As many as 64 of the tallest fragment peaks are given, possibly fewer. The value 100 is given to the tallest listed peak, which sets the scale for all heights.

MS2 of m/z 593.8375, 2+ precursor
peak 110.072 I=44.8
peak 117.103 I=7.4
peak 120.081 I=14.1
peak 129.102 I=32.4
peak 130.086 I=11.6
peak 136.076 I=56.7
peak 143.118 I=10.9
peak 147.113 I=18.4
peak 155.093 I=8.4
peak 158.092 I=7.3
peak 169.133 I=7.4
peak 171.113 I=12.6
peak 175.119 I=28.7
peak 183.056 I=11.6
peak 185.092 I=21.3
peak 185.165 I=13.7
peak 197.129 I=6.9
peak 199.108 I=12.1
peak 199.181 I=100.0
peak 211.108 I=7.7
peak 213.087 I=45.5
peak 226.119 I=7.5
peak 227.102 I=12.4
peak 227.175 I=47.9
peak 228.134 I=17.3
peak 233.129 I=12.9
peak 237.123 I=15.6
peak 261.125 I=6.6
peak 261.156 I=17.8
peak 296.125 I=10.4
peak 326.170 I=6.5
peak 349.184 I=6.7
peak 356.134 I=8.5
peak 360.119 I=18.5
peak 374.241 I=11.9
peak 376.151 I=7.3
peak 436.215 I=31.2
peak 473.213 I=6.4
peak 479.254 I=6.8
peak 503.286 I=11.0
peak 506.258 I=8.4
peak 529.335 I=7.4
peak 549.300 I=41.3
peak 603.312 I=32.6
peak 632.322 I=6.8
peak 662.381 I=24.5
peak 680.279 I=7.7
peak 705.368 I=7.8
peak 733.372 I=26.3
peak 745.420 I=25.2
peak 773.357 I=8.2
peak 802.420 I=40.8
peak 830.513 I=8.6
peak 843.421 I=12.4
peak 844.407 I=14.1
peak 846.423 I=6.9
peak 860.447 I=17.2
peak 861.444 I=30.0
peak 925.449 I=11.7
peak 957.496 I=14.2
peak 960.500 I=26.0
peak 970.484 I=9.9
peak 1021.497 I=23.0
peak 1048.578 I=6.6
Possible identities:
1. LIVQTEELNK: 0.99
Mods: none | Formula: C52H91N13O18 | Theoretical neutral mass: 1185.6605 Da | Mass error: -0.0 ppm | Backbone bonds with an ion: 7 of 9 | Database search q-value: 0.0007 | Order taken from the database: V3-Q4
Ion assignments: a2 = 199.181; b2 = 227.175; y1-H2O = 129.102; y6 = 733.372; y8 = 960.500; y1 = 147.113; y2 = 261.156; y7-NH3 = 844.407; y7-H2O = 843.421; y3 = 374.241; y1-NH3 = 130.086; y4 = 503.286; y5 = 632.322

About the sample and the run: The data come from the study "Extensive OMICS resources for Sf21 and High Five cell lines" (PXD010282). Species in the dataset: Spodoptera frugiperda and Trichoplusia ni. Experimental condition: strain: Sf21; material: cells; extract: tryptic peptides, high pH reversed-phase prefractionated; method: MaxQuant Andromeda peak list, HCD FTMS. Digestion enzyme: trypsin. The peak lists were processed by MaxQuant, which moves fragments of known charge to their 1+ m/z.